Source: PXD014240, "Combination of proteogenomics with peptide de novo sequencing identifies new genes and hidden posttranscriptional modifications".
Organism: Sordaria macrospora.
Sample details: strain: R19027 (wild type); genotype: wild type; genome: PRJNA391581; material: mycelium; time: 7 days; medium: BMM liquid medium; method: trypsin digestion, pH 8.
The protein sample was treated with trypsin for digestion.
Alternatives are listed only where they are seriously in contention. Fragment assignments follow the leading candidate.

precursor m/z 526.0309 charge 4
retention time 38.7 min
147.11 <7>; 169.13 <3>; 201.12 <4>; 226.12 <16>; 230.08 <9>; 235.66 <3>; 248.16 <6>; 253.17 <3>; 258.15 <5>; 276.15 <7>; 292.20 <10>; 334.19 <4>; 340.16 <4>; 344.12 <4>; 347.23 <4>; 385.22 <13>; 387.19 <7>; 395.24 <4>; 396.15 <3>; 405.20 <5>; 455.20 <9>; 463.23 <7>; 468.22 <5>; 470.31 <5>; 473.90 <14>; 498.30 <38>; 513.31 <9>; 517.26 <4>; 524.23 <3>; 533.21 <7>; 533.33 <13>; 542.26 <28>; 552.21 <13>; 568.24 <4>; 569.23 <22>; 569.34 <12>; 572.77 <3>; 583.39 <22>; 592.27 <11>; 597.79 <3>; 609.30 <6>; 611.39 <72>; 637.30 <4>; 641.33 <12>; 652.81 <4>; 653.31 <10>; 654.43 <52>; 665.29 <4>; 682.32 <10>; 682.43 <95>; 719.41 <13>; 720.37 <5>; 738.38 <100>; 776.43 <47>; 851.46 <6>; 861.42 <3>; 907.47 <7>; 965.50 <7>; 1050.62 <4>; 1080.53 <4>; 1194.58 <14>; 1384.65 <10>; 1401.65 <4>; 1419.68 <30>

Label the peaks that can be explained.
147.11 y1 +K | 276.15 y2 +E | 405.20 y3 +E | 542.26 y4 +H | 641.33 y5 +V | 738.38 y6 +P | 851.46 y7 +L | 965.50 y8 +N | 1080.53 y9 +D | 1194.58 y10 +N | 597.79 y10++ | 1419.68 y12 +PQ | 473.90 y12+++ | 385.22 b3 +IRD | 498.30 b4 +L | 611.39 b5 +L | 682.43 b6 +A | 258.15 y2-H2O | 387.19 y3-H2O | 720.37 y6-H2O | 652.81 y11-H2O++ | 653.31 y11-NH3++ | 253.17 b2-NH3 | 470.31 a4 | 583.39 a5 | 654.43 a6 | 226.12 int PQ | 230.08 int ND | 334.19 int PVH | 340.16 int PQN | 344.12 int NDN | 396.15 int HEE | 463.23 int PVHE | 569.23 int PQNDN | 592.27 int PVHEE | 682.32 int PQNDNL

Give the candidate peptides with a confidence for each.
IRDLLAPQNDNLPVHEEK
Probability correct: 99%

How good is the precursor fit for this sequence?
Theoretical m/z = 526.0314, thus error = -0.9 ppm.

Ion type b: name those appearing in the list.
b3, b4, b5 and b6.

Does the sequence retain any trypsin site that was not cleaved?
1 altogether: after R2.